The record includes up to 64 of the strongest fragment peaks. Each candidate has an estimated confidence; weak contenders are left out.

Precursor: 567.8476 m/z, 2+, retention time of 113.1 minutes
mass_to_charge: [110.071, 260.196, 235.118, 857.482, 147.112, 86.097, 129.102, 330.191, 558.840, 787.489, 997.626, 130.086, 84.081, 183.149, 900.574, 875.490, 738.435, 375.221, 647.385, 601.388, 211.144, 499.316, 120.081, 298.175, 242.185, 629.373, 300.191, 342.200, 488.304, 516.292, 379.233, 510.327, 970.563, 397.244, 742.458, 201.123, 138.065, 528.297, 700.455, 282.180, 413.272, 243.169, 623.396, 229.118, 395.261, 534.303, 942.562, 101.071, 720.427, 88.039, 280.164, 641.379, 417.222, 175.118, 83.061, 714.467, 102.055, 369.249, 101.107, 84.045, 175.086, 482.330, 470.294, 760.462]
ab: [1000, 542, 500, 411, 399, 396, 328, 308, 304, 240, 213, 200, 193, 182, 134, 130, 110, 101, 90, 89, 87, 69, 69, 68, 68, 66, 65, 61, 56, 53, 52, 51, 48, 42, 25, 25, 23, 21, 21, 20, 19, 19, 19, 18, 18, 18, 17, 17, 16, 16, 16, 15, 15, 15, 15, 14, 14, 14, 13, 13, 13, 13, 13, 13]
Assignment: HPLSVLLDLK
Probability correct: 0.99
Alternative assignments: none close
PTMs: none; Calculated mass: 1133.6808 Da; Precursor error: -0.2 ppm; Intensity explained: 93%; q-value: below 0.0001; Protein: THO complex subunit 5 homolog (Thoc5, Q8BKT7)
Fragment ions: 84.081: K-NH3 immonium, 86.097: L/I immonium, 88.039: D immonium, 101.107: K immonium, 110.071: H immonium, 129.102: y1-H2O, 130.086: y1-NH3, 147.112: y1, 183.149: int PL-CO, 201.123: int LS, 211.144: int PL, 229.118: int LD, 235.118: b2, 242.185: y2-H2O, 243.169: y2-NH3, 260.196: y2, 280.164: int PLS-H2O, 282.180: int LSV-H2O, 298.175: int PLS, 300.191: int LSV, 330.191: b3-H2O, 342.200: int LLD, 375.221: y3, 397.244: int PLSV, 413.272: int LSVL, 417.222: b4-H2O, 470.294: y4-H2O, 488.304: y4, 499.316: y9++, 510.327: int PLSVL, 516.292: b5-H2O, 534.303: b5, 558.840: precursor-H2O++, 601.388: y5, 629.373: b6-H2O, 647.385: b6, 700.455: y6, 742.458: b7-H2O, 760.462: b7, 787.489: y7, 857.482: b8-H2O, 875.490: b8, 900.574: y8, 970.563: b9-H2O, 997.626: y9

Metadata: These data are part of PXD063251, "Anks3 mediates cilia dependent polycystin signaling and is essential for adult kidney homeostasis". Species of origin: Mus musculus. The sample: strain: Pkd1 flox/flox; Pax8rtTA; TetOCre; material: primary kidney cell culture; extract: anti-Anks3 immunoprecipitate, 75 kDa gel band. Enzyme: trypsin. Spectrometer: Q Exactive Plus.